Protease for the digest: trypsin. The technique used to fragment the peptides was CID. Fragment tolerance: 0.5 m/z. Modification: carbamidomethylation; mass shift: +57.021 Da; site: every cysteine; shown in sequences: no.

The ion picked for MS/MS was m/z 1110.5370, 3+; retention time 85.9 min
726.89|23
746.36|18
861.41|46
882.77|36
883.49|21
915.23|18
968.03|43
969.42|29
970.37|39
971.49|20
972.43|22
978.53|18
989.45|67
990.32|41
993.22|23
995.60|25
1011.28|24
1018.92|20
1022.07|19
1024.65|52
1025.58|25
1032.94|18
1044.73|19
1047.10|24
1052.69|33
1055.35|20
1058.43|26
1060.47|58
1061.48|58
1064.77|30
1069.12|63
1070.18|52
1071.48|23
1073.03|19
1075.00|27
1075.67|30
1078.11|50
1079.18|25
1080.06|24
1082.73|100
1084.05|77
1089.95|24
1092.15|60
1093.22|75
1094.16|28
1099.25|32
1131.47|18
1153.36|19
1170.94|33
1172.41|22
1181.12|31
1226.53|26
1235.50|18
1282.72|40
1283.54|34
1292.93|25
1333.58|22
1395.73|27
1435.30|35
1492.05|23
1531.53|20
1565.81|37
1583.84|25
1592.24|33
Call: KELAELDAVLAELGISENTSDAAQDGNNNAEK
Confidence in the match: very strong, 99%
Calculated monoisotopic mass: 3328.5907 Da; Residues the ladder does not order: K1-V9, A11-E12, S16-T19, S20-D21, G26-N28, N29-E31
Ions assigned:
726.89|23 (b14(2+))
746.36|18 (y7)
861.41|46 (y8)
882.77|36 (y17(2+) or b17-H2O(2+))
883.49|21 (none)
915.23|18 (none)
968.03|43 (y19(2+))
969.42|29 (b9)
970.37|39 (none)
971.49|20 (none)
972.43|22 (y9-NH3)
978.53|18 (none)
989.45|67 (y9)
990.32|41 (y9 M+1)
993.22|23 (none)
995.60|25 (none)
1011.28|24 (none)
1018.92|20 (none)
1022.07|19 (none)
1024.65|52 (y20(2+))
1025.58|25 (none)
1032.94|18 (none)
1044.73|19 (none)
1047.10|24 (none)
1052.69|33 (none)
1055.35|20 (none)
1058.43|26 (none)
1060.47|58 (y10)
1061.48|58 (none)
1064.77|30 (none)
1069.12|63 (none)
1070.18|52 (none)
1071.48|23 (none)
1073.03|19 (none)
1075.00|27 (none)
1075.67|30 (none)
1078.11|50 (none)
1079.18|25 (none)
1080.06|24 (none)
1082.73|100 (b10)
1084.05|77 (none)
1089.95|24 (none)
1092.15|60 (none)
1093.22|75 (none)
1094.16|28 (none)
1099.25|32 (none)
1131.47|18 (y11)
1153.36|19 (none)
1170.94|33 (b23(2+))
1172.41|22 (none)
1181.12|31 (y23(2+))
1226.53|26 (none)
1235.50|18 (none)
1282.72|40 (b12)
1283.54|34 (b12 M+1)
1292.93|25 (b25(2+))
1333.58|22 (y13)
1395.73|27 (b13)
1435.30|35 (b28(2+))
1492.05|23 (none)
1531.53|20 (none)
1565.81|37 (b15)
1583.84|25 (none)
1592.24|33 (b31(2+))